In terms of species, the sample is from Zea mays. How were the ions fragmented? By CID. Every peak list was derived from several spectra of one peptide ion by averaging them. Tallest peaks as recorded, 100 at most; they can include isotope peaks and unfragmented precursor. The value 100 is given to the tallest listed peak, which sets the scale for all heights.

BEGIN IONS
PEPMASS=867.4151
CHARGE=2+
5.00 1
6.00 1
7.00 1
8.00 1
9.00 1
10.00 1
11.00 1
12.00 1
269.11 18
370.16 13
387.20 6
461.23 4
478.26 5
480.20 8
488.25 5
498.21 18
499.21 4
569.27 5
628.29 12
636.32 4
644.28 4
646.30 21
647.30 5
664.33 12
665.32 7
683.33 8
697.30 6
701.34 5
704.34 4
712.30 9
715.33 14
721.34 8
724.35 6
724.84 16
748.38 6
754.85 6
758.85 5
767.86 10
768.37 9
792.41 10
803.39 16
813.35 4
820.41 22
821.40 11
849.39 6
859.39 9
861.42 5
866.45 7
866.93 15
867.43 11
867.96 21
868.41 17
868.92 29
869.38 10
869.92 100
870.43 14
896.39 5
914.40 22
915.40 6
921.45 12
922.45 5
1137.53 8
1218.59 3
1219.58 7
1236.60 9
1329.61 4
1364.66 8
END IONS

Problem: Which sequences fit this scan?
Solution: GFSLTGTGVTTDVQTSY
Confidence: confident, 99%

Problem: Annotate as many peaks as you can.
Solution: 269.11 y2 +SY; 370.16 y3 +T; 498.21 y4 +Q; 712.30 y6 +DV; 813.35 y7 +T; 914.40 y8 +T; 1329.61 y13; 664.33 b7; 721.34 b8 +G; 820.41 b9 +V; 921.45 b10 +T; 1137.53 b12 +TD; 1236.60 b13 +V; 1364.66 b14 +Q; 480.20 y4-H2O; 896.39 y8-H2O; 387.20 b4-H2O; 488.25 b5-H2O; 646.30 b7-H2O; 1218.59 b13-H2O; 636.32 a7; 792.41 a9; 499.21 y4+i; 647.30 b7-H2O+i; 665.32 b7+i; 821.40 b9+i; 915.40 y8+i; 922.45 b10+i

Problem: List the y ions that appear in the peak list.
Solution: y2, y3, y4, y6, y7, y8 and y13.

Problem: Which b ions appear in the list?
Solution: b7, b8, b9, b10, b12, b13 and b14.

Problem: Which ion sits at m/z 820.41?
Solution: You are looking at b9 at m/z 820.41, which corresponds to the first 9 residues (GFSLTGTGV), charge 1+.